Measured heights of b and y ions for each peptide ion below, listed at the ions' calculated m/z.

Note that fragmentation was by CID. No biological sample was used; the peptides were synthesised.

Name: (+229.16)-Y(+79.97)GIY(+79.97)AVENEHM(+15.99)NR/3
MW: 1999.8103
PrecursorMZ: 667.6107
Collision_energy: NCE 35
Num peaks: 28
287.132 22 y4²⁺
289.162 19 y2
351.653 5 y5²⁺
408.674 50 y6²⁺
436.197 38 y3
473.200 49 b1
522.730 21 y8²⁺
530.221 12 b2
558.249 38 y9²⁺
573.256 62 y4
643.305 89 b3
679.763 10 y10²⁺
702.299 28 y5
736.305 5 y11²⁺
764.816 8 y12²⁺
783.317 52 b10²⁺
816.342 55 y6
856.835 39 b11²⁺
886.335 86 b4
913.857 21 b12²⁺
945.384 44 y7
957.372 100 b5
1044.453 6 y8
1056.441 81 b6
1115.490 5 y9
1185.483 41 b7
1299.526 7 b8
1428.569 13 b9

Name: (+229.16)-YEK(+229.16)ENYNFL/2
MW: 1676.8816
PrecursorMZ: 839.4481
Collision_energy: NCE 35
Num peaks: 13
393.213 4 y3
504.792 13 b4²⁺
522.276 8 b2
561.813 26 b5²⁺
643.335 19 y8²⁺
700.367 97 b7²⁺
773.901 100 b8²⁺
879.534 3 b3
1008.577 6 b4
1122.620 5 b5
1156.620 8 y7
1285.663 8 y8
1399.726 2 b7

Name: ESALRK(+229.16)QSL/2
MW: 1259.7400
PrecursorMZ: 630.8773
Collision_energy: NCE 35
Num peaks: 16
219.134 1 y2
288.119 2 b3
347.193 1 y3
401.203 2 b4
430.779 6 y5²⁺
457.785 11 b6²⁺
487.321 8 y6²⁺
521.814 24 b7²⁺
522.840 12 y7²⁺
557.304 25 b5
565.330 52 b8²⁺
566.356 100 y8²⁺
704.450 23 y4
860.552 2 y5
973.636 2 y6
1044.673 1 y7

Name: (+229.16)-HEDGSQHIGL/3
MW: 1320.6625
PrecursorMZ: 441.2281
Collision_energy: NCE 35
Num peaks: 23
132.102 2 y1
184.118 3 b1²⁺
189.123 12 y2
248.639 13 b2²⁺
284.166 2 y5²⁺
302.207 16 y3
306.153 39 b3²⁺
327.682 9 y6²⁺
334.664 22 b4²⁺
356.193 5 y7²⁺
367.229 38 b1
413.706 6 y8²⁺
478.228 4 y9²⁺
510.738 100 b7²⁺
567.325 31 y5
595.791 23 b9²⁺
611.299 5 b3
654.357 5 y6
668.320 6 b4
711.378 16 y7
755.352 2 b5
826.405 6 y8
883.411 11 b6

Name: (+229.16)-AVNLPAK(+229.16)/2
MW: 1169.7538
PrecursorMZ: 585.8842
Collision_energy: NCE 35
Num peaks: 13
301.207 26 b1
329.228 2 y4²⁺
376.276 26 y1
400.276 21 b2
447.313 4 y2
514.319 45 b3
544.366 100 y3
627.403 55 b4
657.450 17 y4
724.456 2 b5
771.493 36 y5
795.493 6 b6
870.561 21 y6

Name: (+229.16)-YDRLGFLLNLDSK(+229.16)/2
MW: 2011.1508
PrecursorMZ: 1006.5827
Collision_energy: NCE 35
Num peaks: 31
376.276 7 y1
393.234 2 b1
463.308 70 y2
508.260 12 b2
578.335 5 y3
618.363 1 y9²⁺
661.377 1 b9²⁺
664.362 5 b3
674.906 1 y10²⁺
691.419 4 y4
717.919 4 b10²⁺
752.956 78 y11²⁺
775.432 37 b11²⁺
777.446 3 b4
805.462 8 y5
810.470 5 y12²⁺
834.467 3 b5
918.546 8 y6
981.536 4 b6
1031.630 5 y7
1094.620 4 b7
1178.698 2 y8
1207.704 6 b8
1235.720 7 y9
1321.747 5 b9
1348.804 7 y10
1434.831 5 b10
1504.905 10 y11
1549.858 100 b11
1619.932 1 y12
1636.890 3 b12